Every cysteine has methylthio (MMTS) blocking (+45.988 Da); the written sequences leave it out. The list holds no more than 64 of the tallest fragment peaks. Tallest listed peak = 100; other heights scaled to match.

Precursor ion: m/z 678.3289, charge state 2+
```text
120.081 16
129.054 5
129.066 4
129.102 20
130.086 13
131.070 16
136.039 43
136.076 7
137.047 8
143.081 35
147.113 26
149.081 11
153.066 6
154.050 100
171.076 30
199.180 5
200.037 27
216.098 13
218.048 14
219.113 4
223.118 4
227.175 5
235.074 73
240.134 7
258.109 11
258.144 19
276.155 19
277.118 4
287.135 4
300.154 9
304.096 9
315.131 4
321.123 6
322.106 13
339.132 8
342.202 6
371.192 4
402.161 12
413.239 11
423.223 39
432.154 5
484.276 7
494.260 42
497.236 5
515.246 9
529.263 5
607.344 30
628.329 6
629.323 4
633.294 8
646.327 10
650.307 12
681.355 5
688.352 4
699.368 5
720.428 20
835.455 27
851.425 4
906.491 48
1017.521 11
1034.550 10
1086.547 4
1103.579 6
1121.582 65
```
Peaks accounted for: 120.081 imm(F), 129.102 y1-H2O+, 130.086 y1-NH3+, 147.113 y1+, 171.076 b2-CH4SO+, 199.180 int. IL-CO, 216.098 int. SQ, 219.113 int. AF, 227.175 int. IL, 235.074 b2+, 258.109 b3-CH4SO+, 258.144 y2-H2O+, 276.155 y2+, 277.118 int. FE, 287.135 int. SQA, 300.154 int. ADI, 304.096 b3-H2O+, 315.131 int. QAD, 322.106 b3+, 342.202 int. DIL, 402.161 int. SQAD, 413.239 int. ADIL, 423.223 y3+, 432.154 b4-H2O+, 494.260 y4+, 607.344 y5+, 646.327 parent-CH4SO++, 720.428 y6+, 835.455 y7+, 906.491 y8+, 1017.521 y9-NH3+, 1034.550 y9+, 1103.579 y10-H2O+, 1121.582 y10+
Call: SM[Oxidation]SQADILAFEK
Estimated confidence: 99%
Modifications: oxidation on M2 | Molecular formula: C58H94N14O21S | Calculated monoisotopic mass: 1354.6439 Da | Precursor mass error: -0.5 ppm | Matched intensity: 62% | Measured neutral mass: 1354.643 Da | Stretches of unproven order: S1-M2

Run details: Organism: Marchantia polymorpha. Proteolytic enzyme: trypsin. Which instrument and fragmentation? Orbitrap Exploris 480 and HCD.